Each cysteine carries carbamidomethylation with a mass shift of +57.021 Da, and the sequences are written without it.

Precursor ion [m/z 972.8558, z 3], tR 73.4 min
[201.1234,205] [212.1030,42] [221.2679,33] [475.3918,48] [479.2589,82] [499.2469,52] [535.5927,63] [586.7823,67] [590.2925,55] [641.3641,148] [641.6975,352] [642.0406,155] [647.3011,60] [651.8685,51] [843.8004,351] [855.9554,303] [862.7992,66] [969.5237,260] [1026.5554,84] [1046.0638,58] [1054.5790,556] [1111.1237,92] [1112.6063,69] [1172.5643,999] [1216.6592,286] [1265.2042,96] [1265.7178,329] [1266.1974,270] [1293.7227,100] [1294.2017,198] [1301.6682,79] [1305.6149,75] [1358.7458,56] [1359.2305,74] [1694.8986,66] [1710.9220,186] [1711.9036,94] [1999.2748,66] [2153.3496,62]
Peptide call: SIEGPPNLGINLPLSIKPATQNSANQNK at M+1 - uncertain, 60% or SIEGPPN[Deamidated]LGINLPLSIKPATQNSANQNK - outside chance, 25%
The extra dalton could be deamidation or an isotope peak.
Source protein: Zinc finger protein 532 (ZNF532, Q9HCE3); Position in protein: 964-991; Protein's organism: Homo sapiens; Measured neutral mass: 2915.546 Da (M+1 peak)
Fragment matches for the leading candidate:
ion	m/z
y11	1172.5643
y20²⁺	1054.5790
y16²⁺	855.9554
y23²⁺	1216.6592
y18²⁺	969.5237
b2	201.1234
y16	1710.9220
y25²⁺	1293.7227
y24²⁺	1265.2042
y21²⁺	1111.1237
int. PPNLG	479.2589
y11²⁺	586.7823
y25³⁺	862.7992
y20-NH3²⁺	1046.0638
int. PN	212.1030

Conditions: The origin of the sample is Homo sapiens. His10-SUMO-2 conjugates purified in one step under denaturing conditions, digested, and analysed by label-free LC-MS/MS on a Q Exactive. The peptides result from digestion with trypsin. Fragmented by HCD.